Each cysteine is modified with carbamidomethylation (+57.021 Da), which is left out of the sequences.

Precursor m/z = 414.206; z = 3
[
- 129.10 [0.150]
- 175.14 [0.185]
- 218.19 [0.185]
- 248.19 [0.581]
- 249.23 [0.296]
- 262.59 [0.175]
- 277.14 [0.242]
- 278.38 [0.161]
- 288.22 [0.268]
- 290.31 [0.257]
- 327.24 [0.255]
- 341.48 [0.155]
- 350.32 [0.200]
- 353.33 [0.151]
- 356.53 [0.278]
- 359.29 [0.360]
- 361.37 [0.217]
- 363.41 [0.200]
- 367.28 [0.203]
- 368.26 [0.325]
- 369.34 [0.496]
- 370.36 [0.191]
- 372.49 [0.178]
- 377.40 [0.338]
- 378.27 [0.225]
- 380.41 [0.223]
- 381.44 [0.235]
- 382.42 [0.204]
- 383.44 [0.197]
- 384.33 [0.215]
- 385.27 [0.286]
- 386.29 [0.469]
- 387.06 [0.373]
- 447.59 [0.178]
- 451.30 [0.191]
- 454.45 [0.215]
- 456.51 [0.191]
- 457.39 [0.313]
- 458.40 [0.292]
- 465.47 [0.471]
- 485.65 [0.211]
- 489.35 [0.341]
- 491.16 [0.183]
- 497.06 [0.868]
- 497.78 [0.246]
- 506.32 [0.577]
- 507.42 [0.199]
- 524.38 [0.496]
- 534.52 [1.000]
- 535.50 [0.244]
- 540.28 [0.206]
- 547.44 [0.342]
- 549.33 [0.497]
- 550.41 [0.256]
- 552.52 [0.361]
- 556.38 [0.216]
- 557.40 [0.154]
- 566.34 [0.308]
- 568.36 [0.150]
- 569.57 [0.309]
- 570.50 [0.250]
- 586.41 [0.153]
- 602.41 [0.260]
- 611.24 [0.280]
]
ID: M[Oxidation]AKPWSFETK
Confidence: 95%
Could also be: none in contention
Modified residues: oxidation on M1
Elemental formula: C57H85N13O16S
Matched intensity: 13%
Bonds covered: 5 of 9
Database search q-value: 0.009
Order taken from the database: A2-W5, T9-K10
Marked peaks: 248.19 is y2 | 377.40 is y3 | 524.38 is y4 | 611.24 is y5 | 547.44 is y9++ | 359.29 is b6++

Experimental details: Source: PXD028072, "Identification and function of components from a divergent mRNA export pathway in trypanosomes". The sample was prepared from Trypanosoma cruzi Dm28c. Conditions of this sample: strain: Dm28c; treatment: pull-down bait TcSub2. The proteins underwent trypsin digestion. Analysis was carried out on LTQ Orbitrap XL ETD. Fragment tolerance: 0.5 m/z.